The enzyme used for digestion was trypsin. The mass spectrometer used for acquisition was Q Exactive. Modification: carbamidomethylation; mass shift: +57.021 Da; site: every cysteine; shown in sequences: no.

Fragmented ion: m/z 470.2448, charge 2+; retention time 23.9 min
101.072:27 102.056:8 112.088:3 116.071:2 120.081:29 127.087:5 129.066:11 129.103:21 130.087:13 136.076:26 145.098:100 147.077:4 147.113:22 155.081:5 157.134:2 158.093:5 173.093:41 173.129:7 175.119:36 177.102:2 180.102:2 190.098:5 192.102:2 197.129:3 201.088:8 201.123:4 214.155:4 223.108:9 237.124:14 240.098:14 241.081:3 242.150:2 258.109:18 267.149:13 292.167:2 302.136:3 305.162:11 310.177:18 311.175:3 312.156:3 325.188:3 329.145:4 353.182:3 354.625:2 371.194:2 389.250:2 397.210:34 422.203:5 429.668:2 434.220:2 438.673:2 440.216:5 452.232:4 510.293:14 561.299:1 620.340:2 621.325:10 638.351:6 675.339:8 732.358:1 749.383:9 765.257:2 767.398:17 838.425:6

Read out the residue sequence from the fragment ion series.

With m/z 470.2448 and charge 2+, the precursor has a neutral mass of 938.475 Da.

y series | from C-terminus | start H2O + H+ (19.018):
y1 147.113: +128.095 = K
y2 310.177: +163.064 = Y
y3 397.210: +87.033 = S
y4 510.293: +113.083 = L/I
y5 638.351: +128.058 = Q
y6 767.398: +129.047 = E
y7 838.425: +71.027 = A
Interval from the last y ion to the full peptide (MH+): 101.06 = T

With a proton (1.007) as the starting point, the b ladder from the N-terminus reads:
b2 173.093: +172.086 = a gap (could be A + T, in either order)
b3 302.136: +129.043 = E

The peptide matched here is TAEQISYK; its mass is calculated as 938.471 Da. Note that the steps do not separate L from I.

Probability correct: 0.99
Fragment annotation:
| m/z | ion |
|---|---|
| 101.072 | imm. Q |
| 102.056 | imm. E |
| 129.103 | y1-H2O |
| 130.087 | y1-NH3 |
| 136.076 | imm. Y |
| 145.098 | a2 |
| 147.113 | y1 |
| 155.081 | b2-H2O |
| 173.093 | b2 |
| 173.129 | internal IS-CO |
| 201.088 | internal AE |
| 201.123 | internal IS |
| 214.155 | internal QI-CO |
| 240.098 | internal EQ-H2O |
| 242.150 | internal QI |
| 258.109 | internal EQ |
| 292.167 | y2-H2O |
| 302.136 | b3 |
| 310.177 | y2 |
| 329.145 | internal AEQ |
| 353.182 | internal EQI-H2O |
| 371.194 | internal EQI |
| 397.210 | y3 |
| 510.293 | y4 |
| 620.340 | y5-H2O |
| 621.325 | y5-NH3 |
| 638.351 | y5 |
| 749.383 | y6-H2O |
| 767.398 | y6 |
| 838.425 | y7 |